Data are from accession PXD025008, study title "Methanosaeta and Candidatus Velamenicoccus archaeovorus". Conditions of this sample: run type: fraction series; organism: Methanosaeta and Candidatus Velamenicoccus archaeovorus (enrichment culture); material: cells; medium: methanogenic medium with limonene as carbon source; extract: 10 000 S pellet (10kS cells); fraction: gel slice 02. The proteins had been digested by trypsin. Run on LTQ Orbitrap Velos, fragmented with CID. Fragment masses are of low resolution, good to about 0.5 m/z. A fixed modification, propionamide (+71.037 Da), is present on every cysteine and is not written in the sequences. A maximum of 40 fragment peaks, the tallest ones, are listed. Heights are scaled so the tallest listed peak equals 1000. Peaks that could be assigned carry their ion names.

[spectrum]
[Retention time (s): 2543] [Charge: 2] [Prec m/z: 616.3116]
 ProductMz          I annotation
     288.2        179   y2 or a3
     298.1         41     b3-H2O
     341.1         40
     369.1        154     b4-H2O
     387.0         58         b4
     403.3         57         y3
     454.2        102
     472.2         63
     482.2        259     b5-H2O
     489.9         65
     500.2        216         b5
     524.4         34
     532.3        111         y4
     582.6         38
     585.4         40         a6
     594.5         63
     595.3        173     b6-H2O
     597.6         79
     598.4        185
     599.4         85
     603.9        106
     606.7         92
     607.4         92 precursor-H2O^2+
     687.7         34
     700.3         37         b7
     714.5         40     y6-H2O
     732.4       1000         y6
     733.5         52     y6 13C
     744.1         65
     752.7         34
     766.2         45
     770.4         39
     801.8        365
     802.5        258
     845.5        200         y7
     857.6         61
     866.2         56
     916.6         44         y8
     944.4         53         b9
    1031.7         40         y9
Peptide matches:
1. EADAILSEDIR, probability 0.99
Error: -0.4 ppm
Bond coverage: 7 of 10
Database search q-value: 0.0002